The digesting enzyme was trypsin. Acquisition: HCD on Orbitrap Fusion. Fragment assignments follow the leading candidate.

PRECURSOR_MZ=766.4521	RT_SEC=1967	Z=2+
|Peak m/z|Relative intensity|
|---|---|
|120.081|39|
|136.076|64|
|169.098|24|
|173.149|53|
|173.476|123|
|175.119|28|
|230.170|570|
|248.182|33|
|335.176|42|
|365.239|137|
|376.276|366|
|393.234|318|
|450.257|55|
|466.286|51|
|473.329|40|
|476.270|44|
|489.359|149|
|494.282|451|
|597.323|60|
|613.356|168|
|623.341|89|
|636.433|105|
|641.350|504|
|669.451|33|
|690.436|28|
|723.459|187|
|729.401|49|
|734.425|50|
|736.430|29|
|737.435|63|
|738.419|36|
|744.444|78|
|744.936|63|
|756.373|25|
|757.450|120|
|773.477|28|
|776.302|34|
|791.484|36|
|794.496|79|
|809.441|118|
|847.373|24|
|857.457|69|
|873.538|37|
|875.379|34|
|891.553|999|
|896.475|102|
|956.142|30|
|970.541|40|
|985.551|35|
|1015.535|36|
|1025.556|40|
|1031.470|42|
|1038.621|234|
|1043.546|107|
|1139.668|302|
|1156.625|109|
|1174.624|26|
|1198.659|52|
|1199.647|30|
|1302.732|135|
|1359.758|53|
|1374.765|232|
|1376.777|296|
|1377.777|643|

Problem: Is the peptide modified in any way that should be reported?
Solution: Yes - a TMT 6/10/11-plex tag on the N-terminus and a TMT 6/10/11-plex tag on K9.

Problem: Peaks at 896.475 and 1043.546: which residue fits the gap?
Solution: The separation is 147.071, consistent with phenylalanine (F) at residue mass 147.068.

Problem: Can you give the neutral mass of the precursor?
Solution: Neutral mass: 1530.890 Da; formula: (m/z − 1.00728) × 2.

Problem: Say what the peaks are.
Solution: 376.28 y1 +K(+229.16), 489.36 y2 +L, 636.43 y3 +F, 723.46 y4 +S, 794.50 y5 +A, 891.55 y6 +P, 1038.62 y7 +F, 1139.67 y8 +T, 393.23 b1 +(+229.16)-Y, 494.28 b2 +T, 641.35 b3 +F, 809.44 b5 +PA, 896.48 b6 +S, 1043.55 b7 +F, 1156.63 b8 +L, 873.54 y6-H2O, 476.27 b2-H2O, 623.34 b3-H2O, 365.24 a1, 466.29 a2, 613.36 a3, 757.45 precursor-H2O 2+, 169.10 internal-PA, 120.08 immonium F, 136.08 immonium Y, 230.17 tag ion

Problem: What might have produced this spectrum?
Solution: {"(+229.16)-YTFPASFLK(+229.16)": "very high"}

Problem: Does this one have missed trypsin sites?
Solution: No missed cleavages.

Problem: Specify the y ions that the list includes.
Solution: y1, y2, y3, y4, y5, y6, y7 and y8.